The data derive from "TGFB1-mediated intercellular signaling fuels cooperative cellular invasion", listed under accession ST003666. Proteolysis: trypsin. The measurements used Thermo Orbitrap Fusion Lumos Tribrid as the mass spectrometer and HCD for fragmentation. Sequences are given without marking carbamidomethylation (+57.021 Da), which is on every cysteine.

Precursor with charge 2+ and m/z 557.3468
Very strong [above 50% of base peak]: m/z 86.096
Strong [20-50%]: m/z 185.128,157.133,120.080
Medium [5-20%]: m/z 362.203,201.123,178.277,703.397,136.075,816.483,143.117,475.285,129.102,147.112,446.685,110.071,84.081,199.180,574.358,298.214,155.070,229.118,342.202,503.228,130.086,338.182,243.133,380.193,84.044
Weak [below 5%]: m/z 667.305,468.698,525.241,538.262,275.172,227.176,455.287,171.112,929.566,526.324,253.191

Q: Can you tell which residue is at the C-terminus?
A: K, that is, lysine.

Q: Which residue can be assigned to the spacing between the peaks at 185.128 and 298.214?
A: The peaks are 113.086 apart, matching leucine or isoleucine (L/I) with residue mass 113.084.

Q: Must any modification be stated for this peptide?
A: No.

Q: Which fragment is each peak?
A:
- 147.112: y1 +K
- 275.172: y2 +Q
- 362.203: y3 +S
- 475.285: y4 +L
- 574.358: y5 +V
- 703.397: y6 +E
- 816.483: y7 +L
- 929.566: y8 +L
- 185.128: b2 +IA
- 298.214: b3 +L
- 129.102: y1-18
- 130.086: y1-17
- 157.133: a2
- 199.180: internal LL-28
- 201.123: internal LS
- 227.176: internal LL
- 229.118: internal EV
- 243.133: internal LE
- 342.202: internal LEV
- 455.287: internal LLEV
- 84.044: immonium E-18
- 84.081: immonium K-17
- 86.096: immonium L/I

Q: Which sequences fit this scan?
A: {"IALLEVLSQK": 0.99}

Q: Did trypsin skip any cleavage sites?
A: No missed cleavages.

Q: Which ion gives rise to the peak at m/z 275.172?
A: The signal at m/z 275.172 corresponds to y2, namely the last 2 residues (QK), charge 1+.

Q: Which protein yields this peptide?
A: Filamin-A (FLNA, P21333), residues 78 to 87; it is shared, with other genes numbering 2.